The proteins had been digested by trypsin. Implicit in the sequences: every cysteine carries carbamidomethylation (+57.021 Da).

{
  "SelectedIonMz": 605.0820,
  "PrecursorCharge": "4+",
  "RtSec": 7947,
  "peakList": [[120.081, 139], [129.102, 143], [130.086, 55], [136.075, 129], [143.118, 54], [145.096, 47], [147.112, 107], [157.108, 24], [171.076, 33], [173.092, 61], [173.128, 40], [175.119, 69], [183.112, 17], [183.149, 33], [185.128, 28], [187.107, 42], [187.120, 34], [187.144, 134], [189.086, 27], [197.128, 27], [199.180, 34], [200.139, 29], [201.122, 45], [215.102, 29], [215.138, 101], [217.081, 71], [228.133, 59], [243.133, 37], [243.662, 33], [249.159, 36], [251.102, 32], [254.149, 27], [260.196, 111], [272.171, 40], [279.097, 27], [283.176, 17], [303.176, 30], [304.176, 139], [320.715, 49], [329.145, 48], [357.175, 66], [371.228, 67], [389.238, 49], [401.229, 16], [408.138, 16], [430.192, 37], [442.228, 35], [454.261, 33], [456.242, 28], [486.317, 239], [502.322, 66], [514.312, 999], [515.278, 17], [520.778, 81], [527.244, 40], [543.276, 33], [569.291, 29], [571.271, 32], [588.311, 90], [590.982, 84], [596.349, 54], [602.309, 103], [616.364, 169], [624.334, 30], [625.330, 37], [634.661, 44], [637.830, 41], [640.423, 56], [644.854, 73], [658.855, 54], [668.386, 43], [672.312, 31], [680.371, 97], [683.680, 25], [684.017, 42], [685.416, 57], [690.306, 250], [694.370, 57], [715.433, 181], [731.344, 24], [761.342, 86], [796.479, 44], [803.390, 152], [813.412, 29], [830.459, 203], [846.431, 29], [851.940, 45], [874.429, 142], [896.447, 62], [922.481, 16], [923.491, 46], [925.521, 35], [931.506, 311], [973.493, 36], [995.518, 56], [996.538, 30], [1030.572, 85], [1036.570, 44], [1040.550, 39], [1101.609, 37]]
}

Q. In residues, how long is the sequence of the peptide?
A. The peptide is 21 residues long.

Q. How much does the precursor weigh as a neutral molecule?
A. The neutral mass is 2416.299 Da, from (m/z − 1.00728) × 4.

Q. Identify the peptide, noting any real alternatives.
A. RFPIPGKEDYIAVTDVNLEIK
Reliability: secure, 99%
Lower-ranked matches: -

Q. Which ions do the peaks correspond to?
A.
  147.112 y1
  260.196 y2
  389.238 y3
  502.322 y4
  616.364 y5
  715.433 y6
  830.459 y7
  931.506 y8
  1030.572 y9
  1101.609 y10
  304.176 b2
  401.229 b3
  514.312 b4
  668.386 b6
  796.479 b7
  925.521 b8
  1040.550 b9
  520.778 b9++
  602.309 b10++
  658.855 b11++
  694.370 b12++
  851.940 b15++
  129.102 y1-H2O
  130.086 y1-NH3
  371.228 y3-H2O
  680.371 y12-H2O++
  454.261 b8-H2O++
  486.317 a4
  173.128 internal VT-CO
  183.112 internal VT-H2O
  185.128 internal IA
  187.107 internal DV-CO
  189.086 internal TD-CO
  200.139 internal NL-CO
  201.122 internal VT
  215.102 internal DV
  215.138 internal LE-CO
  217.081 internal TD
  228.133 internal NL
  243.133 internal LE
  251.102 internal DY-CO
  279.097 internal DY
  283.176 internal PGK
  329.145 internal DVN
  357.175 internal NLE
  408.138 internal EDY
  430.192 internal GKED
  442.228 internal DVNL
  456.242 internal VNLE
  527.244 internal PGKED
  690.306 internal PGKEDY
  120.081 imm. F
  136.075 imm. Y

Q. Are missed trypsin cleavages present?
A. The sequence shows 2: after R1 and K7.

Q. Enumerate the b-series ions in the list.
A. b2, b3, b4, b6, b7, b8, b9, b10, b11, b12 and b15.